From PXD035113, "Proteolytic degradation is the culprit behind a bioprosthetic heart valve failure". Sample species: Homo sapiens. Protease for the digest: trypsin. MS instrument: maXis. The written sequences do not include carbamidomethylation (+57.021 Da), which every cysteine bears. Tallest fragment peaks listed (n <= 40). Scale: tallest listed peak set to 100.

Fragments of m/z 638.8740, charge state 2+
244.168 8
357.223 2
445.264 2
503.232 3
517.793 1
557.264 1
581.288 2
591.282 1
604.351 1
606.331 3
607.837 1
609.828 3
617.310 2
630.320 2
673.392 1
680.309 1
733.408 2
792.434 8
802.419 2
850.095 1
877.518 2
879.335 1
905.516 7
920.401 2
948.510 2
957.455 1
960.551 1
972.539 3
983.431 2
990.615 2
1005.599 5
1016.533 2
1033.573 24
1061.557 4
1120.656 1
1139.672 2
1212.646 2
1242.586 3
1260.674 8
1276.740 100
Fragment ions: y2 = 244.168, b6 = 604.351, y6 = 673.392, b8 = 792.434, a9 = 877.518, b9 = 905.516, b10-NH3 = 1016.533, b10 = 1033.573, y11 = 1120.656, prec = 1276.740
Possible sequences:
1) RPAS[Dehydrated]PISTIQPK | long shot
Precursor neutral mass: 1275.733 Da